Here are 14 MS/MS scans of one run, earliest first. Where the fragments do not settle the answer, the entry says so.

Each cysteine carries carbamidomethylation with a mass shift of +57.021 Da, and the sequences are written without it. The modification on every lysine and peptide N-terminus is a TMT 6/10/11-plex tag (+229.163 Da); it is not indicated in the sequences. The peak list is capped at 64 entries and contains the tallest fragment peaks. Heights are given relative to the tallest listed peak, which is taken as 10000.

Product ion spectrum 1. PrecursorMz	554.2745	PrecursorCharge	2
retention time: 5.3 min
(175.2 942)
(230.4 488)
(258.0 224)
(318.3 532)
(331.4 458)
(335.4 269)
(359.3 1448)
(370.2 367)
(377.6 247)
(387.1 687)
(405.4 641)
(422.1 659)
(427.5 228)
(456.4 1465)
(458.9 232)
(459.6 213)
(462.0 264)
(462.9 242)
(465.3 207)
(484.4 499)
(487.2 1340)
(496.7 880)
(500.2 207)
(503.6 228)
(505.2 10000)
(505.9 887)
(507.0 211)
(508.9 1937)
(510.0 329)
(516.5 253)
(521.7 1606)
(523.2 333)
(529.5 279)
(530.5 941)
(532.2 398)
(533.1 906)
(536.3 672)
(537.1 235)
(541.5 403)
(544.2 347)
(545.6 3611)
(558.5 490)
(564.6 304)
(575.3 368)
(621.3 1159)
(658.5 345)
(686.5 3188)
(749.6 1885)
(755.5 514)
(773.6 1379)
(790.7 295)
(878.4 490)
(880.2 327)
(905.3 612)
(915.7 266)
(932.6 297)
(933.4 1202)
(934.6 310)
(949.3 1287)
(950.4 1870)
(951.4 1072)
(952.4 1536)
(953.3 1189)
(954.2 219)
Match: EQAQSCR (very likely, 90%)
Modifications: only the fixed ones
Error: +0.3 ppm
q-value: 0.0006
Protein: Spectrin alpha chain, non-erythrocytic 1 (Sptan1, P16546)
Species: Mus musculus
Observed mass: 1106.534 Da
Ion assignments: 175.2 = y1, 335.4 = y2, 422.1 = y3, 621.3 = y5, 749.6 = y6, 359.3 = b1, 487.2 = b2, 558.5 = b3, 686.5 = b4, 773.6 = b5, 933.4 = b6, 318.3 = y2-NH3, 541.5 = b3-NH3, 755.5 = b5-H2O, 331.4 = a1, 530.5 = a3, 545.6 = precursor-H2O++, 934.6 = b6 13C

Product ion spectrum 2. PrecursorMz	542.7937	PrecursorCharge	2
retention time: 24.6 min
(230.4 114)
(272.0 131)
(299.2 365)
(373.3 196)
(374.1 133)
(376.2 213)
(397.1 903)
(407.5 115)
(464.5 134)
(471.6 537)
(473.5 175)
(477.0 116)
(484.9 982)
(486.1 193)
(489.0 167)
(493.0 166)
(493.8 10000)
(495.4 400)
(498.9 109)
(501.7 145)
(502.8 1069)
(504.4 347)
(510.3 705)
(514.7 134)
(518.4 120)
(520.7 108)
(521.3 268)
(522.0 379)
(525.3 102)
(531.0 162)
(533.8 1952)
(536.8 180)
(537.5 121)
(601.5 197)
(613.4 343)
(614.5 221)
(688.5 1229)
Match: no confident match
Observed mass: 1083.573 Da

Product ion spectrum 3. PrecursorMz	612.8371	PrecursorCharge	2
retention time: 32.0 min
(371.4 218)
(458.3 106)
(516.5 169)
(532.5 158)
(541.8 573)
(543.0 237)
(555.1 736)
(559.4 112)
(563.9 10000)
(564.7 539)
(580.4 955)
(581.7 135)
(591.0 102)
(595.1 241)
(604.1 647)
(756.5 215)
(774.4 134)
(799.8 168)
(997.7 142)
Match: RLS[Phospho]TSPVR (toss-up, 55%) / RLST[Phospho]SPVR (long shot, 5%) / RLSTS[Phospho]PVR (long shot, 5%)
Localization is not certain.
Observed mass: 1223.660 Da
Ion assignments under the best match: 371.4 = y3, 756.5 = b5-H3PO4, 563.9 = precursor-H3PO4++, 604.1 = precursor-H2O++

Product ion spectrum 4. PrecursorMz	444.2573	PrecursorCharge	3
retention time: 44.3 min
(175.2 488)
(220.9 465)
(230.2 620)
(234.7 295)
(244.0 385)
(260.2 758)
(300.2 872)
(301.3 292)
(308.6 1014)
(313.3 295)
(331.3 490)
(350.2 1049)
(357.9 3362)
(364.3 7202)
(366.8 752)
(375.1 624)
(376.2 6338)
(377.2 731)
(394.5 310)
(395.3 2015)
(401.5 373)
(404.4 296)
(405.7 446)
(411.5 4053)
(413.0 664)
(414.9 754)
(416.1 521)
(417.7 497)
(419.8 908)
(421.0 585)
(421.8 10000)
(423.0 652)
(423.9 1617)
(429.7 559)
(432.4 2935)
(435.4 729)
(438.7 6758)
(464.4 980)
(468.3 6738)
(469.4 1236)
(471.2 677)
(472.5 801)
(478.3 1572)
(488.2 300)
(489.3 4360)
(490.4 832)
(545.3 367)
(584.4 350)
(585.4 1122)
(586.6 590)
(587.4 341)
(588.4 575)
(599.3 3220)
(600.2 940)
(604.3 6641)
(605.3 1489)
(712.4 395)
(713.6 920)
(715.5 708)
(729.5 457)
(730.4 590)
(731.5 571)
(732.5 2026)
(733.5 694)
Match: THMQDLK (very likely, 95%)
Modifications: only the fixed ones
Error: +1.5 ppm
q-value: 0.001
Observed mass: 1329.750 Da
Ion assignments: 376.2 = y1, 489.3 = y2, 604.3 = y3, 732.5 = y4, 366.8 = y4++, 432.4 = y5++, 331.3 = b1, 468.3 = b2, 599.3 = b3, 300.2 = b3++, 364.3 = b4++, 421.8 = b5++, 478.3 = b6++, 377.2 = y1 13C, 469.4 = b2 13C, 490.4 = y2 13C, 600.2 = b3 13C, 605.3 = y3 13C, 733.5 = y4 13C

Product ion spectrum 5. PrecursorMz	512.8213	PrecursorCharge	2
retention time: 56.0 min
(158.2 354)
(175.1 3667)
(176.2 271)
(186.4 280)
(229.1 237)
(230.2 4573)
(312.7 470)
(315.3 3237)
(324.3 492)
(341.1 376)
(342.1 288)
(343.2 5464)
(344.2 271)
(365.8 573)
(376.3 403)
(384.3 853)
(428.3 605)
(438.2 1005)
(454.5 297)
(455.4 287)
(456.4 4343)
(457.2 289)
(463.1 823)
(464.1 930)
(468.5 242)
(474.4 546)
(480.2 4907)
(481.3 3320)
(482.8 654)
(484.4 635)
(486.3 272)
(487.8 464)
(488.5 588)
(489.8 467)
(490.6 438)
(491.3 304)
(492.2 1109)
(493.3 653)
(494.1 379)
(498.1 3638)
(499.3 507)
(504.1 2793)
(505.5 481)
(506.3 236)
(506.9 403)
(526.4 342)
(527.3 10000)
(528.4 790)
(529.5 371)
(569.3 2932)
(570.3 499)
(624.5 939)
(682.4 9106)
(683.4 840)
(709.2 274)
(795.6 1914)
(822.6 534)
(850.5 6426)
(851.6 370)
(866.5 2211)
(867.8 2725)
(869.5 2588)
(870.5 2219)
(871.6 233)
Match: IIAPPER (likely, 70%)
Observed mass: 1023.628 Da
Ion assignments: 175.1 = y1, 498.1 = y4, 569.3 = y5, 682.4 = y6, 343.2 = b1, 456.4 = b2, 527.3 = b3, 624.5 = b4, 850.5 = b6, 158.2 = y1-NH3, 438.2 = b2-H2O, 315.3 = a1, 428.3 = a2, 504.1 = precursor-H2O++, 457.2 = b2 13C, 528.4 = b3 13C, 570.3 = y5 13C, 683.4 = y6 13C, 851.6 = b6 13C

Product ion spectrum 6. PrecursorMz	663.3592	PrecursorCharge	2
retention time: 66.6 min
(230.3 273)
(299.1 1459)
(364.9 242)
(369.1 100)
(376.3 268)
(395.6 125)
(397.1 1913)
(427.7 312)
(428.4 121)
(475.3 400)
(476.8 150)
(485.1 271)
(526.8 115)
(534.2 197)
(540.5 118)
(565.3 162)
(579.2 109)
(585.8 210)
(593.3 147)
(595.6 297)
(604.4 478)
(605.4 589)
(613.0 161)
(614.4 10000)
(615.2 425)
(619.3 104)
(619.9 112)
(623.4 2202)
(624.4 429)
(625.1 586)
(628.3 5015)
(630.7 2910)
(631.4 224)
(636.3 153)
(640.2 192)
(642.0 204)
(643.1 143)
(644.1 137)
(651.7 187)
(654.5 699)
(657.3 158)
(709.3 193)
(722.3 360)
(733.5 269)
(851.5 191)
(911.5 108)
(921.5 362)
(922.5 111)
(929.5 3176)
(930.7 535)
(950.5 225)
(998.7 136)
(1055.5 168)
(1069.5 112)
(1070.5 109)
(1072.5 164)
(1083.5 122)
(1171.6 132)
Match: S[Phospho]PVEEVK (likely, 70%)
Observed mass: 1324.704 Da
Ion assignments: 376.3 = y1, 475.3 = y2, 604.4 = y3, 733.5 = y4, 929.5 = y6, 397.1 = b1, 722.3 = b4, 950.5 = b6, 614.4 = precursor-H3PO4++, 654.5 = precursor-H2O++, 930.7 = y6 13C

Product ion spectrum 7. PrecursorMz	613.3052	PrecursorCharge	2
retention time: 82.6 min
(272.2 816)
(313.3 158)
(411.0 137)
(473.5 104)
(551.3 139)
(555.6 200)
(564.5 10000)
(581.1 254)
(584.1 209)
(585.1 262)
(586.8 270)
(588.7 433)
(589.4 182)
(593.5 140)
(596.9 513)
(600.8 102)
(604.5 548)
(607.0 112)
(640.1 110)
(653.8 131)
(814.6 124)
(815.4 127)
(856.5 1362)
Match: no confident match
Observed mass: 1224.596 Da

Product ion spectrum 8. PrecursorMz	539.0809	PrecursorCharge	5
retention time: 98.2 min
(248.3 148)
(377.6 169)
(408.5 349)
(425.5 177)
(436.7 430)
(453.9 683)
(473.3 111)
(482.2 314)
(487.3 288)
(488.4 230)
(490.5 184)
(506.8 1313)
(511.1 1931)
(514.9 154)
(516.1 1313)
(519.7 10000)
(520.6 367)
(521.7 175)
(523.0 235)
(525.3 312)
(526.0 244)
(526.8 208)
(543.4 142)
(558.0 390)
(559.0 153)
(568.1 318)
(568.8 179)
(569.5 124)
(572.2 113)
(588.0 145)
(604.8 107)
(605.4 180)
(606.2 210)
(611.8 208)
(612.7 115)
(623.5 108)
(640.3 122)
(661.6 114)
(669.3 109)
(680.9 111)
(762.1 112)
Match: unassigned
Observed mass: 2690.368 Da

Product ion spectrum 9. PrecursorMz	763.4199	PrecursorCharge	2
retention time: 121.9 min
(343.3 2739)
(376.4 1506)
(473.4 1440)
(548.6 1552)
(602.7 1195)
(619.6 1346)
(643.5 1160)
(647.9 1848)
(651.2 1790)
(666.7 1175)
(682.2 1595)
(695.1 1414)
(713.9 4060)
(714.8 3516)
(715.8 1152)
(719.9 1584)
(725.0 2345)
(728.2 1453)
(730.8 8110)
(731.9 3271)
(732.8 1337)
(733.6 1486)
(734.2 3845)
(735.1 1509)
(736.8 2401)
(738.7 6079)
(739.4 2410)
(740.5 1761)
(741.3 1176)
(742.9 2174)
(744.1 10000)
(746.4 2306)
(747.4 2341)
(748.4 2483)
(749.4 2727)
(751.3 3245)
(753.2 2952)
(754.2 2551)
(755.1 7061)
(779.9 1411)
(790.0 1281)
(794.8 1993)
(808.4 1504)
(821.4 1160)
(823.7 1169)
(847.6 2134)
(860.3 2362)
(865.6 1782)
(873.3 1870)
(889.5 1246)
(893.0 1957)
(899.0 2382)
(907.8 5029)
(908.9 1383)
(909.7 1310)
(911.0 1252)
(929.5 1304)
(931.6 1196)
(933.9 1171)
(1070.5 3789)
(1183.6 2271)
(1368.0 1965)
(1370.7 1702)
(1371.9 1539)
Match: LLYNNVSNFGR (likely, 70%)
Observed mass: 1524.825 Da
Ion assignments: 907.8 = y8, 1070.5 = y9, 1183.6 = y10, 343.3 = b1, 619.6 = b3, 733.6 = b4, 847.6 = b5, 889.5 = y8-H2O, 929.5 = b6-NH3, 908.9 = y8 13C

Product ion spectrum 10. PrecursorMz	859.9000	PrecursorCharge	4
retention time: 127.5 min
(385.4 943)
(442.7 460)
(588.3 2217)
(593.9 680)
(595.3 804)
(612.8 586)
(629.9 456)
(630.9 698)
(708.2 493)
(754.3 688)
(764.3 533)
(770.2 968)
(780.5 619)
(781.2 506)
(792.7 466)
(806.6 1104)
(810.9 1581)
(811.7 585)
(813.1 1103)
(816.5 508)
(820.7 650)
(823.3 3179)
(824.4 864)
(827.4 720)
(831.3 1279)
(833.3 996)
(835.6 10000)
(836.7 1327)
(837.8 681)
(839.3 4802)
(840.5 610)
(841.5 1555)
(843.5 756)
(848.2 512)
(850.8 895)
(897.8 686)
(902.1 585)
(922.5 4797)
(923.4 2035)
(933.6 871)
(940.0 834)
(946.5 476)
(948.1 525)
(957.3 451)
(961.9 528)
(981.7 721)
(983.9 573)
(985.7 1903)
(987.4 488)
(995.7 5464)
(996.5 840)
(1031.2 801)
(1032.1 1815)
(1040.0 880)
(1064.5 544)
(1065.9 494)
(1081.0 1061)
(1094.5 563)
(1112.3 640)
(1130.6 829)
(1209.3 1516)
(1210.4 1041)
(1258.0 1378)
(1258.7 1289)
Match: not identified
Observed mass: 3435.571 Da

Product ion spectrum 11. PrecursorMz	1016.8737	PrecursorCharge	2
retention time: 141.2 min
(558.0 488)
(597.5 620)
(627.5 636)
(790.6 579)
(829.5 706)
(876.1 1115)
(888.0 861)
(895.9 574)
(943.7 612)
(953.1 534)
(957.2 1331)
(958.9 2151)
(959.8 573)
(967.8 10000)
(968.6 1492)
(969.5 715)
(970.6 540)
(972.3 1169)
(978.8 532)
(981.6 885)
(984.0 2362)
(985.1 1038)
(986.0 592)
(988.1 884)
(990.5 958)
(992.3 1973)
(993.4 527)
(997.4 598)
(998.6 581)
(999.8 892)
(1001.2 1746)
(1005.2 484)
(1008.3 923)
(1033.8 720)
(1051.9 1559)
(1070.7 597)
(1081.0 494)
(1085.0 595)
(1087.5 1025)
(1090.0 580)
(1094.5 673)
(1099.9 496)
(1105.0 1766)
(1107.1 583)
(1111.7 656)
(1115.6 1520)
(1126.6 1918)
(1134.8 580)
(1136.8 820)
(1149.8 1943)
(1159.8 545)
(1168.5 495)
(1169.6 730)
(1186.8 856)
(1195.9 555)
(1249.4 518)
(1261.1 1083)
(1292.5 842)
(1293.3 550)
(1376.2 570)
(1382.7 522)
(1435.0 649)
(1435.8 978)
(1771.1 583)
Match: none found
Observed mass: 2031.733 Da

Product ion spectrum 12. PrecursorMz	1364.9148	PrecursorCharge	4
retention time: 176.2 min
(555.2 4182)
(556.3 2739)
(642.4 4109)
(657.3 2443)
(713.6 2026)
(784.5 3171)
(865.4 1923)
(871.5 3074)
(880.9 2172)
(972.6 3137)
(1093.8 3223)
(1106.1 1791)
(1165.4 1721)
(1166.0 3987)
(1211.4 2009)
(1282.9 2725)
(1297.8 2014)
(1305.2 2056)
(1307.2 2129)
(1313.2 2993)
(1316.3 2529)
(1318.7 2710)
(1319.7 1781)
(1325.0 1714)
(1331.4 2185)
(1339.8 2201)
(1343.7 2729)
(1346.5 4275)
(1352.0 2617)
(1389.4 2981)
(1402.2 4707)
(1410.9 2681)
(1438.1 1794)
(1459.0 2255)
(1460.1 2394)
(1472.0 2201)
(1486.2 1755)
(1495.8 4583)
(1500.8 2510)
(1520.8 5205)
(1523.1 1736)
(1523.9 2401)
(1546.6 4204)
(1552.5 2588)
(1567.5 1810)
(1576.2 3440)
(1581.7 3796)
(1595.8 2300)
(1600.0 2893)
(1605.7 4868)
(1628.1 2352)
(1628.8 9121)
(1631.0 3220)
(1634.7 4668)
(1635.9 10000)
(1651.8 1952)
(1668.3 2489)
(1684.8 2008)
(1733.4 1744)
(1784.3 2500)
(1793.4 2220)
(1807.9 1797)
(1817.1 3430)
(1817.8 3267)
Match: not identified
Observed mass: 5455.630 Da

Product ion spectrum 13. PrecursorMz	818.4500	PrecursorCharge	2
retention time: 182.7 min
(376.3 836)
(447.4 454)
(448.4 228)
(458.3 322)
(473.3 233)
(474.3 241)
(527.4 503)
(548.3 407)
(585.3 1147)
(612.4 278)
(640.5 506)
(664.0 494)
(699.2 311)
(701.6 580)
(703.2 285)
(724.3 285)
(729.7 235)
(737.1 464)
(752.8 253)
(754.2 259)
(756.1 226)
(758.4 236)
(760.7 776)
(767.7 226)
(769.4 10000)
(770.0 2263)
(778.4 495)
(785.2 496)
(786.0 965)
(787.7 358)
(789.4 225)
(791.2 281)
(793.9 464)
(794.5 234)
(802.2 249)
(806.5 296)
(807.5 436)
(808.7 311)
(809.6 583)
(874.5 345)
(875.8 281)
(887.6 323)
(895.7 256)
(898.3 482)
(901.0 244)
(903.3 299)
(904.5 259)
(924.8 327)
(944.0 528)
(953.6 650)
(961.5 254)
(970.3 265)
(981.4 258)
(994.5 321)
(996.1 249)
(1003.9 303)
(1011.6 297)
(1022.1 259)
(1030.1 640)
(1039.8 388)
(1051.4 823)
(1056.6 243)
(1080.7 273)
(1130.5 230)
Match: VES[Phospho]LEALPILSR (toss-up, 40%)
Observed mass: 1634.885 Da
Ion assignments: 585.3 = y5, 898.3 = y8, 1051.4 = b7, 376.3 = y7-H2O++, 994.5 = y9-NH3, 1130.5 = b8-H2O

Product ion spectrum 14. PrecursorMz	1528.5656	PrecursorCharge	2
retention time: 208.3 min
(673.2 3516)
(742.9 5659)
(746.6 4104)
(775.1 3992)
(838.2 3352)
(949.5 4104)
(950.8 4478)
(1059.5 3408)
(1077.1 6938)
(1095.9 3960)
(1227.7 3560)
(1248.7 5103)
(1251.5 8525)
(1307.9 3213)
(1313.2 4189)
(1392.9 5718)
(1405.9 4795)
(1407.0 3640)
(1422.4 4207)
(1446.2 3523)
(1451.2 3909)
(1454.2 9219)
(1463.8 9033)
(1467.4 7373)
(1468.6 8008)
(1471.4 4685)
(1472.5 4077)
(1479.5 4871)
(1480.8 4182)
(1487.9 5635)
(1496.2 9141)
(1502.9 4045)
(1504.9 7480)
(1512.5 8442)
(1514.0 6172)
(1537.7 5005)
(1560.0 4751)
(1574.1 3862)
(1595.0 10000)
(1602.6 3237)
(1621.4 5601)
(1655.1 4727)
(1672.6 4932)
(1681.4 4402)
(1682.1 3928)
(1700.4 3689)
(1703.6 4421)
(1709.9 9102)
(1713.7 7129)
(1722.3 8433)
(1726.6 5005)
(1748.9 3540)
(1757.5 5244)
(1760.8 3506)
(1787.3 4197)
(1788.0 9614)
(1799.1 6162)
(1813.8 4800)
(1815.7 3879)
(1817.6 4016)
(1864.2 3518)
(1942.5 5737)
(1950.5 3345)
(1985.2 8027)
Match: no confident match
Observed mass: 3055.117 Da

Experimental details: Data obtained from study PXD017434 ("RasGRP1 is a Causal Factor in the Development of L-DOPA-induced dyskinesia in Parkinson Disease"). Source organism: Mus musculus. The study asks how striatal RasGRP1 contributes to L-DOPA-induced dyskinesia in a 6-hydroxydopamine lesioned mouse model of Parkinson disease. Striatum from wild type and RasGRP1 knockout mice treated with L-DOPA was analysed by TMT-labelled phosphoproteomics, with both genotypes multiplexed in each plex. The digestion used trypsin. Fragment spectra were generated by CID and measured on Orbitrap Fusion. Fragments were measured at unit resolution, so match them within 0.5 m/z.